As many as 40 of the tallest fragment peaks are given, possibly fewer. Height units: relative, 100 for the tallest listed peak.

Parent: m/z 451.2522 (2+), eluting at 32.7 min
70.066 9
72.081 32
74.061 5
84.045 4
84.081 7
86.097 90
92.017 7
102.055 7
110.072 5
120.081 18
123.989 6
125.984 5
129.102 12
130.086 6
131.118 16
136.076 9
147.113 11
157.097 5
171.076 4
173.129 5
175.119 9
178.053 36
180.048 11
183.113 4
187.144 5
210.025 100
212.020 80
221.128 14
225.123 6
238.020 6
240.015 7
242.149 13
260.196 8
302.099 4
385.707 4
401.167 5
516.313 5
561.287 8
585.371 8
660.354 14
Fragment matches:
- 147.11: y1 +K
- 260.20: y2 +I
- 561.29: y5 +GDE
- 660.35: y6 +V
- 242.15: b2 +LQ
- 129.10: y1-H2O
- 130.09: y1-NH3
- 385.71: y7-H2O++
- 225.12: b2-NH3
- 302.10: int. GDE
- 401.17: int. VGDE
- 72.08: imm. V
- 84.05: imm. E-H2O
- 84.08: imm. K-NH3
- 86.10: imm. L/I
- 102.06: imm. E
Candidate: LQVGDEIK
ID confidence: confident
Calculated mass: 900.4916 Da | Precursor mass error: -2.0 ppm | Intensity explained: 38%

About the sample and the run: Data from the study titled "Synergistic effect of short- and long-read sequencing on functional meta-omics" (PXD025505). The study compares short-read, long-read and hybrid metagenomic assemblies for gene and protein prediction. For one human fecal sample from a healthy volunteer, metatranscriptomic and metaproteomic data were used to check the metagenome-based protein predictions. The single metaproteomic run is searched against the predicted protein databases. Sample conditions: organism: human gut metagenome; material: feces; clinical group: healthy; extract: protein fraction from sequential DNA/RNA/protein extraction, in-gel tryptic digest. Enzymatic digestion was performed using trypsin. MS used: Q Exactive HF.